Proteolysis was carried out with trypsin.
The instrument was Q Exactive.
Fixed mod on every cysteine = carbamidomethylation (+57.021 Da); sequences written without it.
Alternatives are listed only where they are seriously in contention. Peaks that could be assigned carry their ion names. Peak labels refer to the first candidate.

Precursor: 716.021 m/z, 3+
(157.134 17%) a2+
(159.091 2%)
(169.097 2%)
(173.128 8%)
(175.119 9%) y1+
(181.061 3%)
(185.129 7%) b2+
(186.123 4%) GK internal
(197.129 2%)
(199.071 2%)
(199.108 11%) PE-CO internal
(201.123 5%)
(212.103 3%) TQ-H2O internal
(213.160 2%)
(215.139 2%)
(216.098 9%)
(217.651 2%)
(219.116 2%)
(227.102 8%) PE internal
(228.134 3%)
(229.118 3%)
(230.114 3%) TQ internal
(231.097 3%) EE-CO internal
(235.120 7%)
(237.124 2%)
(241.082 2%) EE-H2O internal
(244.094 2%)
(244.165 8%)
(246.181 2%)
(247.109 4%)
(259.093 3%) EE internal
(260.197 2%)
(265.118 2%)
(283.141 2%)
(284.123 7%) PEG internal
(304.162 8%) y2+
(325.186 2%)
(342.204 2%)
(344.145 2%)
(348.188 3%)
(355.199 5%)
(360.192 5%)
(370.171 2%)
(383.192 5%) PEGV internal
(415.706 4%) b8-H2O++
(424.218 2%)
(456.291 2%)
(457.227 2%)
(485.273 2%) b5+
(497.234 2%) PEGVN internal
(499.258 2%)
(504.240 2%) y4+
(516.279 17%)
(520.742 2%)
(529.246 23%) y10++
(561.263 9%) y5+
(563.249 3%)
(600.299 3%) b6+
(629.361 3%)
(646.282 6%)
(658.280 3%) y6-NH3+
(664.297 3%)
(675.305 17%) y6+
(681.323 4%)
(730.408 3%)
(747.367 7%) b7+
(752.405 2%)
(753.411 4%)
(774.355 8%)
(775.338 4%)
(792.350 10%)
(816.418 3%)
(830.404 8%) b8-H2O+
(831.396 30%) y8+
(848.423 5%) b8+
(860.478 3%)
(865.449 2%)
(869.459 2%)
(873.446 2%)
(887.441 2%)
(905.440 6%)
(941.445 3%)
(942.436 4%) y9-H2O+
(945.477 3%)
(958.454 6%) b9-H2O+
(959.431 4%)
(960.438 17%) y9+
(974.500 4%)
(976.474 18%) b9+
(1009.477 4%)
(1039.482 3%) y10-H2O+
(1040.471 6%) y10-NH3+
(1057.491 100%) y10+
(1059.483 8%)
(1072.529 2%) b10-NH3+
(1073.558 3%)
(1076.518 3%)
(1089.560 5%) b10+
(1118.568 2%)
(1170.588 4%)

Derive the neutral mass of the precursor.
Neutral mass: 2145.041 Da; formula: (m/z − 1.00728) × 3.

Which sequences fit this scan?
AIGKDDFTQIPEGVNGAEER (prob. 99%)